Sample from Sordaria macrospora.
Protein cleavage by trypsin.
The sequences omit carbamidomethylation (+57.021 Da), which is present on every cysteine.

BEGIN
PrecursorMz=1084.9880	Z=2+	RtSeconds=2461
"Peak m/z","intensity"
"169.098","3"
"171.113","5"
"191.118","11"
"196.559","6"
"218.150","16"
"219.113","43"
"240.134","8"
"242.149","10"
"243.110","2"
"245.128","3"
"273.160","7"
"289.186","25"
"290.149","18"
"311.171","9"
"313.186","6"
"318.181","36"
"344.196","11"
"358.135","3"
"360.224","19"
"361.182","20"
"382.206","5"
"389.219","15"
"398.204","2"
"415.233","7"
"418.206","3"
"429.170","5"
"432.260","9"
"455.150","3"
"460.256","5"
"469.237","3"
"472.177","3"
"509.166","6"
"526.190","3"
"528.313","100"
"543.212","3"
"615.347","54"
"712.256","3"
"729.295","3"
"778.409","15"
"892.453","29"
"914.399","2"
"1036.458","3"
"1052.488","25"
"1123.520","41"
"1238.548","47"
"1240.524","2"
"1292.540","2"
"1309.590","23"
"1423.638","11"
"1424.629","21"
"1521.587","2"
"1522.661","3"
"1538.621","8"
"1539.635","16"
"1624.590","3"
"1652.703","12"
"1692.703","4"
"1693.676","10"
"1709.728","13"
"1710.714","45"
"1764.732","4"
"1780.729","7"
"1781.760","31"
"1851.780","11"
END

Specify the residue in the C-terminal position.
Lysine (K).

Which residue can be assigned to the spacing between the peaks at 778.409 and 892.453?
Gap of 114.044 observed, consistent with residue mass 114.043 for asparagine (N).

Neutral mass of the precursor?
Evaluating 2 × (m/z − 1.00728) gives 2167.961 Da.

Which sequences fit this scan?
FAVAAGNDNADACNYSPAAAAK, confident

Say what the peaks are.
y6 (528.313), y7 (615.347), y12 (1238.548), b2 (219.113), y11 (1123.520), b3 (318.181), y9 (892.453), y3 (289.186), y10 (1052.488), y13 (1309.590), y4 (360.224), y2 (218.150), b4 (389.219), y8 (778.409), y17 (1709.728), y16 (1652.703), y14 (1423.638), a2 (191.118), y19 (1851.780), internal AVA (242.149), internal PAAA (311.171), a5 (432.260), internal PAA (240.134), internal AVAA (313.186), internal AV (171.113), b5 (460.256), internal PAAAA (382.206), y17-17 (1692.703), internal PA (169.098), internal AGND (358.135), b10-17 (914.399), internal AGN (243.110)